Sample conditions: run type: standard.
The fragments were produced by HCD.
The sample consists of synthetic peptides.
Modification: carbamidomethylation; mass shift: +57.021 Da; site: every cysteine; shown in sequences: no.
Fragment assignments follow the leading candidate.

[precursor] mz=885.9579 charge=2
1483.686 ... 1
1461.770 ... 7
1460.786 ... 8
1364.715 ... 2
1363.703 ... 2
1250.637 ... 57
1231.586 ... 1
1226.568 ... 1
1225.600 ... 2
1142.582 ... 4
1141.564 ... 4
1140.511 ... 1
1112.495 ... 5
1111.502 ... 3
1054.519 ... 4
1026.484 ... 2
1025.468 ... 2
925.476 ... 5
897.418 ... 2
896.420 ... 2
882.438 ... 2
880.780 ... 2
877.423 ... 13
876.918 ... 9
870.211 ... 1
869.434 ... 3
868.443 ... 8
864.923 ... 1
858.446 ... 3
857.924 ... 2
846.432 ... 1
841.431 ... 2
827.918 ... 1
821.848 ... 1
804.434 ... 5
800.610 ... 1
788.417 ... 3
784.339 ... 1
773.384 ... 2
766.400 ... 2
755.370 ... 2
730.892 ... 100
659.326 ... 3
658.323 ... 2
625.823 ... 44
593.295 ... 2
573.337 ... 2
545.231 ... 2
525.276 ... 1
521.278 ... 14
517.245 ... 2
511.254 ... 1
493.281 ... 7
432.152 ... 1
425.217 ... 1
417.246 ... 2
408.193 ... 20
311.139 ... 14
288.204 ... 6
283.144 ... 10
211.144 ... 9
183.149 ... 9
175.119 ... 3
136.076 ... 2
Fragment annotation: immonium Y = 136.08, y1 = 175.12, internal PI-CO = 183.15, internal PI = 211.14, a2 = 283.14, y2 = 288.20, b2 = 311.14, b3 = 408.19, y3 = 417.25, a4 = 493.28, b4 = 521.28, y10++ = 625.82, y12++ = 730.89, y6 = 788.42, y13++ = 804.43, b7 = 846.43, y7 = 925.48, y8 = 1054.52, y10 = 1250.64, y12 = 1460.79
Peptide matches:
1. YFPIPVEHLEEEIR: near certain, 99%
Modified residues: none | Chemical formula: C83H123N19O24 | Monoisotopic mass: 1769.8988 Da | Bonds covered: 10 of 13